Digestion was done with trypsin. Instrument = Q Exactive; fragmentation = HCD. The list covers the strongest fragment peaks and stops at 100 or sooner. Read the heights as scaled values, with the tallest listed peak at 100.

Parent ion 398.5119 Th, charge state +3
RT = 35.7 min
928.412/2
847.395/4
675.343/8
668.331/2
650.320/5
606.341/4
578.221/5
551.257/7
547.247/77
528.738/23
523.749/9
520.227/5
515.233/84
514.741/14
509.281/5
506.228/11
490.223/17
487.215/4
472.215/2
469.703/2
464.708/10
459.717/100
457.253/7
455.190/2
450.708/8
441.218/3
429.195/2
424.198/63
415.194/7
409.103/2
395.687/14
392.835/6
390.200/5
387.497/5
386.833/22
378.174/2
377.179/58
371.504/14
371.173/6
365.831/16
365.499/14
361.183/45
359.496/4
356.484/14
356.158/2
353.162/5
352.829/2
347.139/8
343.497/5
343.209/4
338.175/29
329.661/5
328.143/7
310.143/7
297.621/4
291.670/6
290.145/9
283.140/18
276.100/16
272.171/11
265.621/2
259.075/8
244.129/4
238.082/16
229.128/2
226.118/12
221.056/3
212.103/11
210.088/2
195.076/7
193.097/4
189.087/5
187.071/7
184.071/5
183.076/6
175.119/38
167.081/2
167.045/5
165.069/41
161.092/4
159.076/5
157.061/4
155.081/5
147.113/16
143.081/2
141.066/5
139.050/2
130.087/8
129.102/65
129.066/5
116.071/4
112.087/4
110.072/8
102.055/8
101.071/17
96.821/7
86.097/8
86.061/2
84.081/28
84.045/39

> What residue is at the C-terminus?
That is arginine (R).

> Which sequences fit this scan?
M[Oxidation]QAGDKGEADR
Estimated probability: 99%

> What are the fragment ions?
m/z 175.119: y1 +R
m/z 290.145: y2 +D
m/z 361.183: y3 +A
m/z 490.223: y4 +E
m/z 547.247: y5 +G
m/z 675.343: y6 +K
m/z 338.175: y6^2+
m/z 395.687: y7^2+ +D
m/z 847.395: y8 +G
m/z 424.198: y8^2+
m/z 459.717: y9^2+ +A
m/z 523.749: y10^2+ +Q
m/z 276.100: b2 +M[Oxidation]Q
m/z 347.139: b3 +A
m/z 472.215: y4-H2O
m/z 329.661: y6-NH3^2+
m/z 415.194: y8-H2O^2+
m/z 450.708: y9-H2O^2+
m/z 514.741: y10-H2O^2+
m/z 515.233: y10-NH3^2+
m/z 212.103: b2-CH4SO
m/z 259.075: b2-NH3
m/z 283.140: b3-CH4SO
m/z 455.190: b5-CH4SO
m/z 377.179: prec-CH4SO^3+
m/z 392.835: prec-NH3^3+
m/z 129.066: int AG
m/z 159.076: int GE-CO
m/z 187.071: int GE
m/z 244.129: int DK
m/z 84.045: imm(E-H2O)
m/z 84.081: imm(K-NH3)
m/z 101.071: imm(Q)
m/z 102.055: imm(E)
m/z 112.087: imm(R-NH3)

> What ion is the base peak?
m/z 459.717 represents y9^2+, namely the last 9 residues (AGDKGEADR), charge 2+.

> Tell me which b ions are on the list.
b2 and b3.

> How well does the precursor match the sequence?
Theoretical m/z 398.5120; mass error -0.3 ppm.